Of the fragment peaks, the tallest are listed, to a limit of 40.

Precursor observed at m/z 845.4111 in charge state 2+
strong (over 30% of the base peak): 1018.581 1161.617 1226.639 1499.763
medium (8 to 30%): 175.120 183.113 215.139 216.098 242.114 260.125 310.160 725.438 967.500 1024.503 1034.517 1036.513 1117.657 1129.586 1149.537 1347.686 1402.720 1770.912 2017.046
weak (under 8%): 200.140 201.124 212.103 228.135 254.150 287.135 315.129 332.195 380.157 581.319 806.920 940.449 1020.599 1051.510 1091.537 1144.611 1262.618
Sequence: ANELLDIFHETMTR
Conf.: very likely
PTMs: none; Molecular formula: C73H116N20O24S; Source protein: S-adenosyl-L-methionine-dependent methyltransferase (SMACR_09871, A0A8S8Z953); Location: 12-25; Taxon: Sordaria macrospora; Residues whose order the peaks leave open: A1-E3, I7-T13
What each peak is:
y1 175.120
y8 1034.517
y9 1149.537
y10 1262.618
b3 315.129
b9-NH3 1036.513
a3 287.135

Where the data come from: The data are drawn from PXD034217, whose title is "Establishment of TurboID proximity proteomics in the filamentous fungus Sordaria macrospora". This sample is of Sordaria macrospora origin. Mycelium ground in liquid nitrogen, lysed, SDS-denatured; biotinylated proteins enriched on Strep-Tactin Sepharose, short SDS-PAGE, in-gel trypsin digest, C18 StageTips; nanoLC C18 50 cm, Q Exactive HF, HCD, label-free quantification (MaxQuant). Digestion protease: trypsin. Spectra were acquired on Q Exactive HF. The peak lists were processed by MaxQuant, which moves fragments of known charge to their 1+ m/z.